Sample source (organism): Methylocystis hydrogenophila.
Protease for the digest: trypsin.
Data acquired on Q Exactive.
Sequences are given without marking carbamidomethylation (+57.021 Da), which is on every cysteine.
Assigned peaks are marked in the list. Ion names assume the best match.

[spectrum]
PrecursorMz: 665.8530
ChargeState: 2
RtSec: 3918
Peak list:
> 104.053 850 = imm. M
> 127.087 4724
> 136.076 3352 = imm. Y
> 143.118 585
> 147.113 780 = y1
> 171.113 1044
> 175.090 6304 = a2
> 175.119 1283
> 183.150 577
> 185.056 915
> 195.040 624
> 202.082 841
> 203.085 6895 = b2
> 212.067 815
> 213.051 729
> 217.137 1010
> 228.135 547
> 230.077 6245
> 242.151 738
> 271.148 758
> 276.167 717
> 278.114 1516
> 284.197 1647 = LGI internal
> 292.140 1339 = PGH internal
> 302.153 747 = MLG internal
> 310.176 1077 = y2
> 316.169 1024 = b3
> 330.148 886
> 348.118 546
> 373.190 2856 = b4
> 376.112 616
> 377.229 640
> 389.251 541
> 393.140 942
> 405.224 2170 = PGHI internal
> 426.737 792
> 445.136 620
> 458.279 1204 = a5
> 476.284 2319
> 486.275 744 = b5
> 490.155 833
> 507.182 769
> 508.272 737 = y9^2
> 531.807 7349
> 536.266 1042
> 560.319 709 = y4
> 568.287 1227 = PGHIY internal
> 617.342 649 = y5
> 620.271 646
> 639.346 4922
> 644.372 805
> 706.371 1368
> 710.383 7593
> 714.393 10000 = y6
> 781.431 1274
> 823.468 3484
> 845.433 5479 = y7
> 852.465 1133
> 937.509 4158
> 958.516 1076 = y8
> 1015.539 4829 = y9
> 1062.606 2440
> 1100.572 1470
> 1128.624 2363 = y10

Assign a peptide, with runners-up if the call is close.
AMLGIMPGHIYK - confident, 99%

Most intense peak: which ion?
m/z 714.393 represents y6, namely the last 6 residues (PGHIYK), charge 1+.

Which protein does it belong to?
Succinate--CoA ligase [ADP-forming] subunit alpha (sucD, A0ABX6EIT5, Methylocystis rosea), residues 137 to 148.